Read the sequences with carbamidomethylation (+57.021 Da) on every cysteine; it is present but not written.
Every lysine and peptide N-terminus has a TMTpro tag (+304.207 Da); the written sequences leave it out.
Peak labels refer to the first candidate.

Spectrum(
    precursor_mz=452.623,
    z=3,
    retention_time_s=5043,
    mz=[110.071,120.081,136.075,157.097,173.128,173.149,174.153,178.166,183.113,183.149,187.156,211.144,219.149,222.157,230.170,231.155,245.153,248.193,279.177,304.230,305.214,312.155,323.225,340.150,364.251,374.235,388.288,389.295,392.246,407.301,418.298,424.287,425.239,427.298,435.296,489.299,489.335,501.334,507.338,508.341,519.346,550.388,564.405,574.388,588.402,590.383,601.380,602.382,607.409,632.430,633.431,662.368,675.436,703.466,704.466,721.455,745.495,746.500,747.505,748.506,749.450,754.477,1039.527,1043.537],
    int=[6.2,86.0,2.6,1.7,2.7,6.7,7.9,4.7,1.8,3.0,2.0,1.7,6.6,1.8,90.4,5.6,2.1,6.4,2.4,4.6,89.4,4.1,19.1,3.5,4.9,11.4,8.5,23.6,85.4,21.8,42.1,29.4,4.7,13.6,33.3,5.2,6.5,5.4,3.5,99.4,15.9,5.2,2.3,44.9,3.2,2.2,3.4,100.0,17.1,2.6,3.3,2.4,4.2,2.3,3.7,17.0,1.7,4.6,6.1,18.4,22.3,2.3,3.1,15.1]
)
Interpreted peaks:
- y(2), 508.341
- y(3), 607.409
- y(4), 754.477
- b(1), 392.246
- b(2), 489.299
- b(3), 602.382
- b(4), 749.450
- y(3)-NH3, 590.383
- a(1), 364.251
- a(3), 574.388
- a(4), 721.455
- int. VG, 157.097
- int. PL-CO, 183.149
- int. PL, 211.144
- F immonium, 120.081
- tag ion, 305.214
Possible sequences:
1. SPLFVGK, probability 0.95
Chemical formula: C52[13C]14H108N10[15N]4O15; Monoisotopic mass: 1354.8470 Da; Matched intensity: 55%; Bonds covered: 5 of 6; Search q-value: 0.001; Residues whose order the peaks leave open: G6-K7

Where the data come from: This sample is of Mus musculus origin. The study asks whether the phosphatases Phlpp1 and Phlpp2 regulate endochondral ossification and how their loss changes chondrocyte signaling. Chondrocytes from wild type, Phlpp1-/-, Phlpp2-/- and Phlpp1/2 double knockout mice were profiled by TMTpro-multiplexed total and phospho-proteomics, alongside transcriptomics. Recorded for this sample: material: chondrocytes; extract: total protein (unenriched); fraction: 09. Proteolytic enzyme: trypsin. Acquired on Orbitrap Fusion Lumos.